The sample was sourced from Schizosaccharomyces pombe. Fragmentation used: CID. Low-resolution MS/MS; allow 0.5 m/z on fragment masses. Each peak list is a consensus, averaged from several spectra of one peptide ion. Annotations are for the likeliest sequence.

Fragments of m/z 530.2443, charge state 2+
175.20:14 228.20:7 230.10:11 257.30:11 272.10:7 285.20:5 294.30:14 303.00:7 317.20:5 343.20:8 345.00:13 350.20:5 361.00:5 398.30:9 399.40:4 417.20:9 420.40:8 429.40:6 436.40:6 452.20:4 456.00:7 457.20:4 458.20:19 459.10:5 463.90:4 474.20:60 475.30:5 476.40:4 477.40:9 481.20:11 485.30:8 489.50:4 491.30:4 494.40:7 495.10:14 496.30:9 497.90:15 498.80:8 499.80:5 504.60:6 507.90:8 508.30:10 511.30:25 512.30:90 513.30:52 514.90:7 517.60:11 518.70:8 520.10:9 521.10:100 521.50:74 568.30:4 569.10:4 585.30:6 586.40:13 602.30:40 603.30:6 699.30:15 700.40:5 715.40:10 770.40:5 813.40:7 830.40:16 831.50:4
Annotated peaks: 175.20 is y1 | 417.20 is y3 | 474.20 is y4 | 602.30 is y5 | 715.40 is y6 | 830.40 is y7 | 230.10 is b2 | 345.00 is b3 | 458.20 is b4 | 586.40 is b5 | 285.20 is y2-H2O | 585.30 is y5-NH3 | 813.40 is y7-NH3 | 568.30 is b5-H2O | 317.20 is a3 | 521.10 is precursor-H2O++ | 459.10 is b4 isotope | 475.30 is y4 isotope | 603.30 is y5 isotope | 831.50 is y7 isotope
Sequence: NDDLQGNQR
Match confidence: secure
PTMs: none
Chemical formula: C40H66N16O18
Calculated mass: 1058.4741 Da
Share of listed intensity explained: 39%
Backbone bonds with an ion: 6 of 8
Organism: Schizosaccharomyces pombe